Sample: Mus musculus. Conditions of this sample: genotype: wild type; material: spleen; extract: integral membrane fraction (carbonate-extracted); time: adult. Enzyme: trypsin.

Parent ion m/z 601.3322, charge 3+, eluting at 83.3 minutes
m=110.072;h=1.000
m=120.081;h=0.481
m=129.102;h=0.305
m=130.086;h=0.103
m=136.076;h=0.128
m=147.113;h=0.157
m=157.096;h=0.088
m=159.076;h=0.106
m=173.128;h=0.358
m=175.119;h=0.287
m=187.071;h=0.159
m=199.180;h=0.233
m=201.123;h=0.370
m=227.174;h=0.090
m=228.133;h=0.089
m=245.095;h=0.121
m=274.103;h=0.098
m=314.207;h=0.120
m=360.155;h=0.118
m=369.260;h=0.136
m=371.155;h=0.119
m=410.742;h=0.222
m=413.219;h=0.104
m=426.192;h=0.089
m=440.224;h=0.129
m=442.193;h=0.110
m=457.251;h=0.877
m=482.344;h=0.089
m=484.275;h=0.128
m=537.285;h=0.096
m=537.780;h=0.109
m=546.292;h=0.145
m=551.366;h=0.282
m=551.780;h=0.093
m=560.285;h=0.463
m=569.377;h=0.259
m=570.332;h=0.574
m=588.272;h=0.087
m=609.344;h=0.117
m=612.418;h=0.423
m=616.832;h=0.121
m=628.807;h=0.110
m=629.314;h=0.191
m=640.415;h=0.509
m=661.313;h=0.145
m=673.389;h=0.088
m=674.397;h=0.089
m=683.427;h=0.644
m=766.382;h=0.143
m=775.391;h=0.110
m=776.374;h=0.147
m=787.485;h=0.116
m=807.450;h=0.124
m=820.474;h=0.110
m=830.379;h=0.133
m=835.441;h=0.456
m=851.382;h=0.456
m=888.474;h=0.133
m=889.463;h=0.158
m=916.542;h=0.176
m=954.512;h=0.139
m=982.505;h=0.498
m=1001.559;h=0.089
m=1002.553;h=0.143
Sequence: QQRPVPEFHLLPGQR (near certain)
Modifications: none
Cleavages seen: 8 of 14
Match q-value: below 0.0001
Protein: Tyrosine-protein kinase Lyn (Lyn, P25911)
Species: Mus musculus
Precursor neutral mass: 1800.975 Da
Assignments: {"imm(H)": 110.072, "imm(F)": 120.081, "y1": 175.119, "internal LL-28": 199.180, "internal LL": 227.174, "y7^2+": 410.742, "b3": 413.219, "y4-17": 440.224, "y4": 457.251, "y8^2+": 484.275, "b9-17^2+": 551.780, "b9^2+": 560.285, "y5": 570.332, "b5": 609.344, "b10^2+": 616.832, "y6": 683.427, "y7": 820.474, "b7": 835.441, "a8": 954.512, "b8": 982.505}